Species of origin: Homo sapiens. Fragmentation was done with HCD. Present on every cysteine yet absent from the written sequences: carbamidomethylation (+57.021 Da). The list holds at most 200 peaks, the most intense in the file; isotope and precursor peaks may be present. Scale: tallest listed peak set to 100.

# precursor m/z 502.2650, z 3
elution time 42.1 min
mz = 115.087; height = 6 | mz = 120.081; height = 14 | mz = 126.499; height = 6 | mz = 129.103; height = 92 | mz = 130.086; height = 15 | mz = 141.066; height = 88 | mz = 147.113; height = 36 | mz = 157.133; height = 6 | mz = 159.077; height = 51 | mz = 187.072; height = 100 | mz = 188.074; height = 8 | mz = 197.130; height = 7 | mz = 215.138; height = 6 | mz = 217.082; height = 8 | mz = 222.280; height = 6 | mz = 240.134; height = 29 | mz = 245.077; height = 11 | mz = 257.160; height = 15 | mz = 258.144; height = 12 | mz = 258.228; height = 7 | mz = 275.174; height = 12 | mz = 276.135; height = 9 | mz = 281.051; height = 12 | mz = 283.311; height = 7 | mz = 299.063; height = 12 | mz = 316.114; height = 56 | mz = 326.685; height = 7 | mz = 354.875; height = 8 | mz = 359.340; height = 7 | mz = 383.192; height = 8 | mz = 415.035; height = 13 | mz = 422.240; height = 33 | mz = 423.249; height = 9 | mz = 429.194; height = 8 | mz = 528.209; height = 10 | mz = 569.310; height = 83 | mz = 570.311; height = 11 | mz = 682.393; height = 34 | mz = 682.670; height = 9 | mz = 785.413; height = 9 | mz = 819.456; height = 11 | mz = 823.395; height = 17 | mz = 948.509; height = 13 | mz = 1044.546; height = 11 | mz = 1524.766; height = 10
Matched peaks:
147.11: y1
275.17: y2
422.24: y3
569.31: y4
682.39: y5
819.46: y6
187.07: b2
316.11: b3
429.19: b4
823.40: b7
129.10: y1-18
130.09: y1-17
257.16: y2-18
258.14: y2-17
159.08: a2
217.08: DE-28 internal
245.08: DE internal
276.14: FQ internal
120.08: Imm-F
188.07: b2 isotope
570.31: y4 isotope
Shortlist:
#1 ADEIKEHLFFQK | 0.99
Molecular formula: C70H105N17O20
Calculated monoisotopic mass: 1503.7722 Da
Precursor error: +0.7 ppm
Intensity explained: 67%
Species: Homo sapiens
Measured neutral mass: 1503.773 Da